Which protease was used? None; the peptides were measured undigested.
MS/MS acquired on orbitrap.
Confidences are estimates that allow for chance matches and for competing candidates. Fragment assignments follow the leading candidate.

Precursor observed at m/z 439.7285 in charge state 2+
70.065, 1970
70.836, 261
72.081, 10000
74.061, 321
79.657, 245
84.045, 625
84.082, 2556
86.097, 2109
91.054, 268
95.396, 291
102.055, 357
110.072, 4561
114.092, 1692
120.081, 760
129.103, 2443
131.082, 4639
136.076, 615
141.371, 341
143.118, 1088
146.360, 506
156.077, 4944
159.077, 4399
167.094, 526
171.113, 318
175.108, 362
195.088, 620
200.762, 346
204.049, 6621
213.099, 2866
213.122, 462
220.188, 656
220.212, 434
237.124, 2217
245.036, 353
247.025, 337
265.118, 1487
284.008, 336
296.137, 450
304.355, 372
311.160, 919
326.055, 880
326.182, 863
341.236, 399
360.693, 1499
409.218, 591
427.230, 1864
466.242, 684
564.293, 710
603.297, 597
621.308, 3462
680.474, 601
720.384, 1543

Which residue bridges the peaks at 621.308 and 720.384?
A gap of 99.076 fits valine (V), residue mass 99.068.

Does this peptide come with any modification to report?
None.

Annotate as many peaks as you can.
156.077	y1 +H
213.099	y2 +G
326.182	y3 +L
427.230	y4 +T
564.293	y5 +H
621.308	y6 +G
311.160	y6^2
720.384	y7 +V
360.693	y7^2
159.077	b2 +SA
195.088	y2-H2O
409.218	y4-H2O
603.297	y6-H2O
131.082	a2
143.118	AV-CO internal
171.113	AV internal
296.137	GHT internal
72.081	immonium V
74.061	immonium T
86.097	immonium L/I
110.072	immonium H

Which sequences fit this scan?
SAVGHTLGH (confidence 0.99)

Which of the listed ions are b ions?
b2.

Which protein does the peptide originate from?
Coiled-coil-helix-coiled-coil-helix domain-containing protein 2 (CHCHD2, Q9Y6H1), residues 70 to 78.